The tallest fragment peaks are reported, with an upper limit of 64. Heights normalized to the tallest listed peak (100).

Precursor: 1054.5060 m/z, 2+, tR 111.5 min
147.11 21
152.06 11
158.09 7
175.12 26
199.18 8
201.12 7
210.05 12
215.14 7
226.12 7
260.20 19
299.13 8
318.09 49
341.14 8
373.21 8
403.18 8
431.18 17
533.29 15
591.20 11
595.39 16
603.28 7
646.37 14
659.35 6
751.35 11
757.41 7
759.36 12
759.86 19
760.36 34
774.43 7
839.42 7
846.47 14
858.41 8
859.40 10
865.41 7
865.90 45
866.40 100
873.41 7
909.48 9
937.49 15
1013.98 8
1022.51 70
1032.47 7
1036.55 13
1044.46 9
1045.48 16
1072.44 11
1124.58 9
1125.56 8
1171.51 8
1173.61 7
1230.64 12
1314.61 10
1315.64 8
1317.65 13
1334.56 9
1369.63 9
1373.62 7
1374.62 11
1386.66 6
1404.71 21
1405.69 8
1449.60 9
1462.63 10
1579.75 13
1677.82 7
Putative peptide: SDDLC[Carbamidomethyl]LSSGHVYQIGSELK
Est. probability: 99%
PTMs: carbamidomethylation on C5
Molecular formula: C89H142N24O33S
Mass error: +3.9 ppm
Explained intensity: 34%
Bonds covered: 14 of 18
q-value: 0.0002
Protein's organism: Caenorhabditis elegans
Order not fixed by the main ion series: S1-D3, G15-E17
Assignments:
y1	147.11
y2	260.20
b3	318.09
a4	403.18
b4	431.18
y5	533.29
b5	591.20
y6	646.37
y12++	659.35
y7-NH3	757.41
y7	774.43
y15++	839.42
y8	937.49
y9	1036.55
parent-H2O++	1045.48
b10	1072.44
b11	1171.51
y10	1173.61
y11	1230.64
b12	1334.56
y13	1404.71
b13	1462.63
y15	1677.82

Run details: Species in the dataset: Caenorhabditis elegans and Homo sapiens. The digest was prepared with trypsin. How were the spectra acquired? On Q Exactive HF, using HCD.